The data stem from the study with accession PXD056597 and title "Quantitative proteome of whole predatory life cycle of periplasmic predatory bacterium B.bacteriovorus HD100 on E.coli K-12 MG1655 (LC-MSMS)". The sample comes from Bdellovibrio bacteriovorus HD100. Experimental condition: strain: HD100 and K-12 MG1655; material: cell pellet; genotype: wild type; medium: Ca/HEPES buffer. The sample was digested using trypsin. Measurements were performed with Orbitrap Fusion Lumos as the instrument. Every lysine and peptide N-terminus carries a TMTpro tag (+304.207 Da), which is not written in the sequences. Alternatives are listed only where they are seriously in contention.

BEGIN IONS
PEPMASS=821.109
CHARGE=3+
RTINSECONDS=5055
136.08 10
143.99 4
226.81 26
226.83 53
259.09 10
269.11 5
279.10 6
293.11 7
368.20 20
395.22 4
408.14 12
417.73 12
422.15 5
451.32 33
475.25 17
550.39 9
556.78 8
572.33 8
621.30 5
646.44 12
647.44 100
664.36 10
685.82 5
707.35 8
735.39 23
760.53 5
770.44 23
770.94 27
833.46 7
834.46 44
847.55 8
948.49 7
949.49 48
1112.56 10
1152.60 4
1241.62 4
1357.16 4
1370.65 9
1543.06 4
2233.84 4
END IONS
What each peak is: 136.08 (imm. Y), 259.09 (internal EE), 279.10 (internal DY), 293.11 (internal YE), 408.14 (internal DYE), 422.15 (internal YEE), 451.32 (y1), 550.39 (y2), 647.44 (y3), 664.36 (b4), 735.39 (b5), 760.53 (y4), 834.46 (b6), 847.55 (y5), 949.49 (b7), 1112.56 (b8), 1370.65 (b10)
Assignment: SGTNAVDYEELMSLPVK [firm]
Mods: only the fixed ones
Chemical formula: C96[13C]14H179N21[15N]4O35S
Order not fixed by the main ion series: S1-N4, L11-M12